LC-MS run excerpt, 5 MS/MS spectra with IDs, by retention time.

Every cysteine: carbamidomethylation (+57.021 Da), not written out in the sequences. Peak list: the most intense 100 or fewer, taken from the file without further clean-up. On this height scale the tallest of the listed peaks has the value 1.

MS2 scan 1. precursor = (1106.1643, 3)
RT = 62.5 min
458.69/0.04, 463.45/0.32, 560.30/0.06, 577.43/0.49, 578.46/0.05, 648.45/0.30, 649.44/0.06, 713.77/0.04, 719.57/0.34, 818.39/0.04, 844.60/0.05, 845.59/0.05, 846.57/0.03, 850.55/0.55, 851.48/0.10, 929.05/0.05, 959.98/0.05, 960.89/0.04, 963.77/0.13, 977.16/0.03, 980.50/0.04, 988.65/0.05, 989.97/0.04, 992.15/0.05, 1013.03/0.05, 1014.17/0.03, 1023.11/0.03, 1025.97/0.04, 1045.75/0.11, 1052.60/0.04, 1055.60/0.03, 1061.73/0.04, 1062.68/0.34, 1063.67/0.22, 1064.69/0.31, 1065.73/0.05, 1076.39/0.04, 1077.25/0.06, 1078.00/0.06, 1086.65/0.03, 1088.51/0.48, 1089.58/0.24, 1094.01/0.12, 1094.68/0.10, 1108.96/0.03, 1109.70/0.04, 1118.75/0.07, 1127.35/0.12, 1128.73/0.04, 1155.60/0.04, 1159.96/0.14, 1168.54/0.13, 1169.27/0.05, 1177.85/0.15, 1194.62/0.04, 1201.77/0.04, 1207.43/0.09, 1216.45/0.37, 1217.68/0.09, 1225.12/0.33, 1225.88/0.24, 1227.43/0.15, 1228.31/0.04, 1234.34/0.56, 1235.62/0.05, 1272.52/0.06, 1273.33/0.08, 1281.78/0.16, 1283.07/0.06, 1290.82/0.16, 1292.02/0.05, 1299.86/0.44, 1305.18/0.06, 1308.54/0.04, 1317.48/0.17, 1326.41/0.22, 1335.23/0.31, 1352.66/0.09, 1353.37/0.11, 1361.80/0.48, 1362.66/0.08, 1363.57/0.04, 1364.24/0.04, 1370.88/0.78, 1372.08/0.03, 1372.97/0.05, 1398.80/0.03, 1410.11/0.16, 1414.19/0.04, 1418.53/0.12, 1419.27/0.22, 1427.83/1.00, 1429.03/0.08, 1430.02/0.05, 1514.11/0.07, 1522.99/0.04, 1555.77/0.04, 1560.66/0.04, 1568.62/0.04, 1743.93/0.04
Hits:
1) DLDGTCSLHTTASTLDDDGNYTIMAANPQGR[+6.0201] | almost certain
Ion assignments:
y4 463.45
y5 577.43
y5 M+1 578.46
y6 648.45
y6 M+1 649.44
y7 719.57
y8 850.55
y8 M+1 851.48
y17++ 929.05
b18++ 959.98
y9 963.77
b19++ 988.65
y19++ 1023.11
b20++ 1045.75
y10 1064.69
y10 M+1 1065.73
b21++ 1127.35
y22++ 1159.96
b22-H2O++ 1168.54
b22++ 1177.85
b11 1201.77
b23-H2O++ 1225.12
b23++ 1234.34
b24-H2O++ 1290.82
b24++ 1299.86
b25-H2O++ 1326.41
b25++ 1335.23
b26-H2O++ 1361.80
b26++ 1370.88
y13 1398.80
b27++ 1427.83
b15-H2O 1555.77
y16 1743.93

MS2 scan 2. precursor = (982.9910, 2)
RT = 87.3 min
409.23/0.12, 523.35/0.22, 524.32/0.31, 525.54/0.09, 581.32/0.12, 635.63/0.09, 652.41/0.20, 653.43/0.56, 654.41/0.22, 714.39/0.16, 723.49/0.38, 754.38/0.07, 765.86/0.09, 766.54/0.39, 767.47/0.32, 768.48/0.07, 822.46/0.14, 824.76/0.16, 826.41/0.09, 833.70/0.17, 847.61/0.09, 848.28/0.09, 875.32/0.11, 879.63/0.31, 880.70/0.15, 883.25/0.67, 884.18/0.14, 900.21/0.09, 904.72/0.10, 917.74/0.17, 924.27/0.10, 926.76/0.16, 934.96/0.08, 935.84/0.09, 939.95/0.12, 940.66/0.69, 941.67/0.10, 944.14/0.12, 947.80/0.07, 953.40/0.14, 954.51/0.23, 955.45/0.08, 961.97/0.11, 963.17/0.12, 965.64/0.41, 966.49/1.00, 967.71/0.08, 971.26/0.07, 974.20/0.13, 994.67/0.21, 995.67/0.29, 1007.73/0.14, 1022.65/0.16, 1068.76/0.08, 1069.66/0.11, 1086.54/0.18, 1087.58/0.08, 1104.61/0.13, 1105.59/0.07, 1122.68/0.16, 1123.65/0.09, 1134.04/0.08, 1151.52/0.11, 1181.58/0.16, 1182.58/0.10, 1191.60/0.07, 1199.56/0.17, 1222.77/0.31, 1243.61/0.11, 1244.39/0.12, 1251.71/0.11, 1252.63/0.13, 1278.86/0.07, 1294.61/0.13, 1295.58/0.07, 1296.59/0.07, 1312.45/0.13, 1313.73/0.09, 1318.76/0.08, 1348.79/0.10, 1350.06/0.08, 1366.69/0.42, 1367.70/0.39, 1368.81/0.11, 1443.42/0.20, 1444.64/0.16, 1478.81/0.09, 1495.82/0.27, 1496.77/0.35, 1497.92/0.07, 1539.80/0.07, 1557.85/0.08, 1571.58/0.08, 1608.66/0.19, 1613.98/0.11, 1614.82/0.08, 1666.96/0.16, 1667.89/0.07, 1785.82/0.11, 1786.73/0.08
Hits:
1) LSVGLEDEQDLLEDLDR[+6.0201] | almost certain
Ion assignments:
y3 409.23
y4 524.32
b6-H2O 581.32
y5 653.43
y5 M+1 654.41
b7 714.39
y6 766.54
y14++ 833.70
y7 879.63
y7 M+1 880.70
y15++ 883.25
y16++ 926.76
b9-H2O 953.40
b9-NH3 954.51
b9-NH3 M+1 955.45
p-H2O++ 974.20
y8 994.67
b10 1086.54
b10 M+1 1087.58
y9-H2O 1104.61
y9 1122.68
y9 M+1 1123.65
b11-H2O 1181.58
b11 1199.56
y10 1251.71
b12-H2O 1294.61
y11-H2O 1348.79
y11 1366.69
y11 M+1 1367.70
y12-NH3 1478.81
y12 1495.82
b14-NH3 1539.80
y13 1608.66

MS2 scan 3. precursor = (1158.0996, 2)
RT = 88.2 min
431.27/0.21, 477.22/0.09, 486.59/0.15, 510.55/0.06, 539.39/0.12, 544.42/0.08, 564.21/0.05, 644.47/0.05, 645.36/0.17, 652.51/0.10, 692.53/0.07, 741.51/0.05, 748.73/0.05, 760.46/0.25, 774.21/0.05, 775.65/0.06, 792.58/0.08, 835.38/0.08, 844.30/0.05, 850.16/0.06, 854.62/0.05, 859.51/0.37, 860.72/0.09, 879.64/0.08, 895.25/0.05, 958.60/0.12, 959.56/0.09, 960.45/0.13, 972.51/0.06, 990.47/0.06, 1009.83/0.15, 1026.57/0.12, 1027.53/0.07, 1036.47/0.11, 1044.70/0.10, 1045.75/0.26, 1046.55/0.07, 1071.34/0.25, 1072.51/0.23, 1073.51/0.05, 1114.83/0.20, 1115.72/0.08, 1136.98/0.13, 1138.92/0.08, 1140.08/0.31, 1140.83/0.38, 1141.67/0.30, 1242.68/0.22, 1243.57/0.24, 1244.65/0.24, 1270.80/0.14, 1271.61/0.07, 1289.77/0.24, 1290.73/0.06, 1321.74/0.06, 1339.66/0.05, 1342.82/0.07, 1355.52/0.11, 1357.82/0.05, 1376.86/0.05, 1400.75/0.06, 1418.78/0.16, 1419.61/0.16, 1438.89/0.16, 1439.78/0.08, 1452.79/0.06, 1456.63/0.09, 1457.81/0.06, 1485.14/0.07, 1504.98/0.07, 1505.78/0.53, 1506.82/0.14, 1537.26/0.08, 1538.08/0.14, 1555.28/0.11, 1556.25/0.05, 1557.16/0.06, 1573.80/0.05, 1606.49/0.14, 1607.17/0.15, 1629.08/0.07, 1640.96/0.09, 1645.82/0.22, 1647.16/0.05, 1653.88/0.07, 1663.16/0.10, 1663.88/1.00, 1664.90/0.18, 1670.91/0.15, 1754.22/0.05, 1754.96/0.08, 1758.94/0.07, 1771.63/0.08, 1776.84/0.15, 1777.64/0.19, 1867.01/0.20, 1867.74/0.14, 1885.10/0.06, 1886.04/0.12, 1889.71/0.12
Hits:
1) LLAQLLGTSEEDSVVDTIYDK[+6.0201] | almost certain
Ion assignments:
y3 431.27
b5 539.39
y4 544.42
y5 or y11++ 645.36
b6 652.51
b7-NH3 692.53
y6 760.46
b8-H2O 792.58
y7 859.51
b9-H2O 879.64
y8 958.60
y8 M+1 959.56
b10 1026.57
y9 1045.75
y9 M+1 1046.55
b12 1270.80
y11 1289.77
y11 M+1 1290.73
b13-H2O 1339.66
b13 1357.82
y12-H2O 1400.75
y12 1418.78
y12 M+1 1419.61
b14-H2O 1438.89
y13 1505.78
y13 M+1 1506.82
y15-H2O 1645.82
b16-NH3 1653.88
y15 1663.88
y15 M+1 1664.90
b16 1670.91
b17-NH3 1754.96
y16-H2O 1758.94
y16 1776.84
b18-H2O 1867.01
b18 1885.10

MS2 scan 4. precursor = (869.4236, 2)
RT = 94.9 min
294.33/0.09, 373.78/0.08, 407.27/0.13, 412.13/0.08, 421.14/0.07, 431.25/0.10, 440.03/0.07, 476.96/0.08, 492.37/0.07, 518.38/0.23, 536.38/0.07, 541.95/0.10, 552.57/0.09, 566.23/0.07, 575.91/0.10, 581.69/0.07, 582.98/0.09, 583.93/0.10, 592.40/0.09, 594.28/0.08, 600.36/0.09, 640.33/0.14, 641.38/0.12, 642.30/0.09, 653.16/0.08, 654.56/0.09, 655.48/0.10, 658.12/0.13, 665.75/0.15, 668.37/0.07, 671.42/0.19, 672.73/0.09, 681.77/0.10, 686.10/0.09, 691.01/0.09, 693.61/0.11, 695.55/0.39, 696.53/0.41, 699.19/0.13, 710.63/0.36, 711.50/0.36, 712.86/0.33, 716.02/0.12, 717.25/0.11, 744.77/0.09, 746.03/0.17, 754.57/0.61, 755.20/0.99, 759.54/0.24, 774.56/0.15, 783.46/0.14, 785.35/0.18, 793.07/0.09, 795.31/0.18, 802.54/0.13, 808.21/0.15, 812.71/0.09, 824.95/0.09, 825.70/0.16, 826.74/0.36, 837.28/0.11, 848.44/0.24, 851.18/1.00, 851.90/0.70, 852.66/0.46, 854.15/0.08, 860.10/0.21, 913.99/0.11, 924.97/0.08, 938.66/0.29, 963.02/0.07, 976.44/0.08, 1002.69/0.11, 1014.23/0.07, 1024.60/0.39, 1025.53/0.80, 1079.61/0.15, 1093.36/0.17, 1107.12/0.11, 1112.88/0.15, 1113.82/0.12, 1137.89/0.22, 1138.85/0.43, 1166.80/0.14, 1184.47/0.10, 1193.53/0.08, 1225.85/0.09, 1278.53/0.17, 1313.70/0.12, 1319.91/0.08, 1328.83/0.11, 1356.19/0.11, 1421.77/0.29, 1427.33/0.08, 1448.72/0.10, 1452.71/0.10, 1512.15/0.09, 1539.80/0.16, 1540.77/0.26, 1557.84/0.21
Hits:
1) DNSPDALSSWEELLR[+6.0201] | almost certain
Ion assignments:
y2 294.33
y3 407.27
y4-H2O 518.38
y4 536.38
b6 600.36
y13++ 755.20
b8-NH3 783.46
y7 938.66
y8 1025.53
y9 1138.85
b11-H2O 1184.47
b12-H2O 1313.70
y12 1421.77
b14-H2O 1539.80
b14-NH3 1540.77
b14 1557.84

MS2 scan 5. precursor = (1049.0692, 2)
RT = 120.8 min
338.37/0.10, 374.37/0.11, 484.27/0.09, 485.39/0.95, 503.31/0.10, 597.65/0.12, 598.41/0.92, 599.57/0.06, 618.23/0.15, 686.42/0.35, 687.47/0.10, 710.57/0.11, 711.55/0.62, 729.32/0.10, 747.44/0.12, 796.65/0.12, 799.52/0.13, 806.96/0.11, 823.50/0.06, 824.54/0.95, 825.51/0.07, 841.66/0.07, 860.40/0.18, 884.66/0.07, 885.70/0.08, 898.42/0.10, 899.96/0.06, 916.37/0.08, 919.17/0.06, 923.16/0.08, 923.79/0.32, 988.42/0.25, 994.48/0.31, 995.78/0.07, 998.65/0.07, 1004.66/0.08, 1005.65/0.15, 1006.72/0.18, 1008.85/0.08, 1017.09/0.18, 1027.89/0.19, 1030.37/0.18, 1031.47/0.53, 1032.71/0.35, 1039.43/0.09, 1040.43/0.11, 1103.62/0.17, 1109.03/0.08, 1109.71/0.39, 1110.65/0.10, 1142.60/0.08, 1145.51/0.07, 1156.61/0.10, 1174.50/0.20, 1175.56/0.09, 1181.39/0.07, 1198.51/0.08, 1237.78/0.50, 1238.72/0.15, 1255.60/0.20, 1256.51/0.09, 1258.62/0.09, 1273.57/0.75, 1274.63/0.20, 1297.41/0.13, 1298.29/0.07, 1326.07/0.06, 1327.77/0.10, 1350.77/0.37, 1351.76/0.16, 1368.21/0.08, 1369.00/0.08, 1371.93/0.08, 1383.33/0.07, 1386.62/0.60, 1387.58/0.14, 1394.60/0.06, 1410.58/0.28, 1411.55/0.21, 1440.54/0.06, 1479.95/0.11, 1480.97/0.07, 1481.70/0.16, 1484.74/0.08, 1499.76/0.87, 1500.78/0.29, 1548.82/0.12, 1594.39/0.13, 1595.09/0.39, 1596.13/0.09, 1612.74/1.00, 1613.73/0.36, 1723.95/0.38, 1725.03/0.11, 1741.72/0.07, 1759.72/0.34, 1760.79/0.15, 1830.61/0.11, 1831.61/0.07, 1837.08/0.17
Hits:
1) M[+15.9949]LLEDELQDAVLLLFANK[+6.0201] | almost certain
Ion assignments:
y3 338.37
b3 374.37
y4 485.39
b4 503.31
y5 598.41
y5 M+1 599.57
b5 618.23
y6 711.55
b6-H2O 729.32
b6 747.44
y7 824.54
y7 M+1 825.51
b7 860.40
y16++ 919.17
y8 923.79
b8 988.42
y9 994.48
b9 1103.62
y10 1109.71
y10 M+1 1110.65
b10-H2O 1156.61
b10 1174.50
b10 M+1 1175.56
y11 1237.78
y11 M+1 1238.72
b11-H2O 1255.60
b11-H2O M+1 1256.51
b11 1273.57
b11 M+1 1274.63
y12 1350.77
y12 M+1 1351.76
b12 1386.62
b12 M+1 1387.58
y13 1479.95
y13 M+1 1480.97
b13-H2O 1481.70
b13 1499.76
b13 M+1 1500.78
y14 1595.09
y14 M+1 1596.13
b14 1612.74
b14 M+1 1613.73
y15 1723.95
y15 M+1 1725.03
b15-H2O 1741.72
b15 1759.72
b15 M+1 1760.79
y16 1837.08

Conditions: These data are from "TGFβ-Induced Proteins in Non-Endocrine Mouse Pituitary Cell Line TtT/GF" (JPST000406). In terms of species, the sample is from Mus musculus. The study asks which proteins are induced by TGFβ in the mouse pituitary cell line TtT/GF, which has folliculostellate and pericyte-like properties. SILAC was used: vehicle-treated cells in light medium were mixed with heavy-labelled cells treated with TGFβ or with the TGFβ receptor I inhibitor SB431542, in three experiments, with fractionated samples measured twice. The sample: strain: TtT/GF; material: cultured cells; silac mix: vehicle (light) and TGFβ (heavy); fraction: fraction 1. Protease used: trypsin. Measured on LTQ Orbitrap. Fragment m/z values are accurate only to about 0.5.